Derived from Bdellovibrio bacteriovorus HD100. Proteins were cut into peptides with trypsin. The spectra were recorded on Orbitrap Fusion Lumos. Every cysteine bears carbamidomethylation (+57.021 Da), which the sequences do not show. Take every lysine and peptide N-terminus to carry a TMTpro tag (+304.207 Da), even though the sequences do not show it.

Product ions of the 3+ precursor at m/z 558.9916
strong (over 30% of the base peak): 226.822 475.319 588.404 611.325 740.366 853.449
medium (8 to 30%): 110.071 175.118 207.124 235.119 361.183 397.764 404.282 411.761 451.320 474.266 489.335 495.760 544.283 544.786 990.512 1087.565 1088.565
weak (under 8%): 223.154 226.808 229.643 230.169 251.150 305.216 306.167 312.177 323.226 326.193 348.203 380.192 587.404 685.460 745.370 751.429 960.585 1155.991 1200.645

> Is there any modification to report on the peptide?
Modifications to report: none.

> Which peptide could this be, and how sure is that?
VALPHLEHLGER
Match probability: 99%
Runners-up: nothing close

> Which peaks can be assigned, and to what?
y1 175.118
y3 361.183
y4 474.266
y5 611.325
y5^2+ 306.167
y6 740.366
y7 853.449
y8 990.512
y8^2+ 495.760
y9 1087.565
y9^2+ 544.283
y10 1200.645
b1 404.282
b2 475.319
b3 588.404
b4 685.460
b5^2+ 411.761
PH-CO internal 207.124
HL-CO internal 223.154
PH internal 235.119
HL internal 251.150
LPH internal 348.203
HLE internal 380.192
imm. H 110.071
tag ion 305.216
y9 isotope 1088.565

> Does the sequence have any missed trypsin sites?
Count: 0.